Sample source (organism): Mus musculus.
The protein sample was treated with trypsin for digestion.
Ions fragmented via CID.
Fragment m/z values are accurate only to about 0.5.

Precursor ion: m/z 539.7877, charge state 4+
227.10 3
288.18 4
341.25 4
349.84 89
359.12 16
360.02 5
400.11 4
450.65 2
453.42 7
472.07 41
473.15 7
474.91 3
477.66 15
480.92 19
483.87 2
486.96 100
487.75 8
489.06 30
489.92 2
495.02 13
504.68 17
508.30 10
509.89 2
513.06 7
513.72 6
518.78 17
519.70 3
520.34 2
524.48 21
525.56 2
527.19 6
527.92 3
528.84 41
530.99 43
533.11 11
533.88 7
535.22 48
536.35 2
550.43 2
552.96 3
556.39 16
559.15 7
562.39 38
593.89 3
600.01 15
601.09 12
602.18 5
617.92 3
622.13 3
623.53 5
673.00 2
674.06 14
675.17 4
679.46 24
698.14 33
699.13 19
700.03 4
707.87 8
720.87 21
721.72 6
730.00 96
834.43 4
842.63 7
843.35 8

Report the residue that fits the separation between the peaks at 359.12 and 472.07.
That is a gap of 112.95, so it matches leucine or isoleucine (L/I) (residue mass 113.08).

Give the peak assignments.
y3 (359.12), y3 M+1 (360.02), y4 (472.07), y4 M+1 (473.15), b10+++ (486.96), y12+++ (495.02), a3 (530.99), y13+++ (533.11), p-H2O++++ (535.22), b3 (559.15), b12+++ (562.39), b13+++ (600.01), b8++ (622.13), b4 (674.06), b4 M+1 (675.17), b9++ (679.46), y6 (698.14), y6 M+1 (699.13), b10-H2O++ (720.87), b10++ (730.00), b12++ (843.35)

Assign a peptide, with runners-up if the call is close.
[TMT6plex]-SLEDHRFENTPEIAIR, almost certain, 99%

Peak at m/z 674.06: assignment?
m/z 674.06 = b4; the first 4 residues (SLED), charge 1+.

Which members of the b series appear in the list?
b3, b4, b8, b9, b10, b12 and b13.

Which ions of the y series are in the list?
y3, y4, y6, y12 and y13.